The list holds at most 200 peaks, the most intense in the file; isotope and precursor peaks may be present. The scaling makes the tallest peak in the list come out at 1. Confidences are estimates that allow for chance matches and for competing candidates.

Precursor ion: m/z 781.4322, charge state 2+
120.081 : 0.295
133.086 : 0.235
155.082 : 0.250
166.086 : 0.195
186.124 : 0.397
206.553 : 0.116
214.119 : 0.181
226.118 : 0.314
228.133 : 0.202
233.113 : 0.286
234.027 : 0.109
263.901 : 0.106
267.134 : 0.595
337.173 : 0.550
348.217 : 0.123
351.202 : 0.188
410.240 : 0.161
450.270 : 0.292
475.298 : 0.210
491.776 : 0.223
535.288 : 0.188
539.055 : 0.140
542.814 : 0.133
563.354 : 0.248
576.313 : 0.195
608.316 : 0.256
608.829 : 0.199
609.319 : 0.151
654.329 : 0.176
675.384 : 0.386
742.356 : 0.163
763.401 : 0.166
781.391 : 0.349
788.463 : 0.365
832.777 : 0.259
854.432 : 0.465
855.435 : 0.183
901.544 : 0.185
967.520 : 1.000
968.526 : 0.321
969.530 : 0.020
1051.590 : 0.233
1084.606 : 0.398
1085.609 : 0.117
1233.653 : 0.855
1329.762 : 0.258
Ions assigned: 233.113 y2; 155.082 b2; 226.118 b3; 576.313 b7; 675.384 b8; 788.463 b9; 901.544 b10; 1329.762 b14; 1084.606 b12-H2O; 351.202 PGPV internal; 450.270 PGPVV internal; 563.354 PGPVVL internal; 1085.609 b12-H2O isotope
Assignment: GPAPGPVVLLNSLNVD 90%
Modified residues: none
Mass error: -0.8 ppm
Intensity explained: 28%
Backbone bonds with an ion: 7 of 15
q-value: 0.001
Taxon: Homo sapiens
Observed mass: 1560.850 Da
Residues whose order the peaks leave open: G1-P2, P4-V7, N11-N14, V15-D16

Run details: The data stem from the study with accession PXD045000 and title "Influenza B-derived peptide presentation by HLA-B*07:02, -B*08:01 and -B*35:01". The analysed material came from Homo sapiens. A protease was not used on the sample before the peptides were measured. Spectra from Q Exactive.